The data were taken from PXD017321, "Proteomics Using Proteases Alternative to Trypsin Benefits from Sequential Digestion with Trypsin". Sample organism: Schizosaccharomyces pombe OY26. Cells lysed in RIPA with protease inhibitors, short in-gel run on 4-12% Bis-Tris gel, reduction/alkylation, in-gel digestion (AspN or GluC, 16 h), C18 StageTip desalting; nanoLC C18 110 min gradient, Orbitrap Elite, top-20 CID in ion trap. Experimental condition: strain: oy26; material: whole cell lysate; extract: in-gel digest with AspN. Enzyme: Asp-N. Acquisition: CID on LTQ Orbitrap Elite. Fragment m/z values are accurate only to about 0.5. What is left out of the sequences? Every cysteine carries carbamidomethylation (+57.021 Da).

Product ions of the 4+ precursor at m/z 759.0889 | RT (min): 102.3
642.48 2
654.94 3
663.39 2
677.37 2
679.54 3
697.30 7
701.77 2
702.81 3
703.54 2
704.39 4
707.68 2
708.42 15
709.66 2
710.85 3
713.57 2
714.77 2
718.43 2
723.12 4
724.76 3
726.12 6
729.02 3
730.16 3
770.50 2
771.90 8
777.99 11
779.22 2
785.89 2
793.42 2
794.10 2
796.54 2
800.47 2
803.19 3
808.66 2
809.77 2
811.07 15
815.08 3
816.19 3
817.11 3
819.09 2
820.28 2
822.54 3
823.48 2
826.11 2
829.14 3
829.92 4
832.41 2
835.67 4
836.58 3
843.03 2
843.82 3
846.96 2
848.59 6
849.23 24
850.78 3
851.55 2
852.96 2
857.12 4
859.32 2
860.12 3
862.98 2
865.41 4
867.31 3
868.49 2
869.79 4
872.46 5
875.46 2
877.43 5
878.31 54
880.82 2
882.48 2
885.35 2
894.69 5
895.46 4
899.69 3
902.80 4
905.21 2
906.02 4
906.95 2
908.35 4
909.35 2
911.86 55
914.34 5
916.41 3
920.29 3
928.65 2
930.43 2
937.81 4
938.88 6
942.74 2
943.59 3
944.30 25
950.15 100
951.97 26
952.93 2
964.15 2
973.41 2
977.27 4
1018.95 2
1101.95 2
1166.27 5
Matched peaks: y18+++ (777.99) | y19+++ +V (811.07) | y22+++ +TSN (911.86) | y23+++ +D (950.15)
Ranking:
#1 DADTSNVENYHEFWTEMEKQGRSIF: 99%
Modifications: none
Explained intensity: 30%
Species: Schizosaccharomyces pombe
Precursor neutral mass: 3032.326 Da
Stretches of unproven order: D1-A2, T4-N6, E8-F25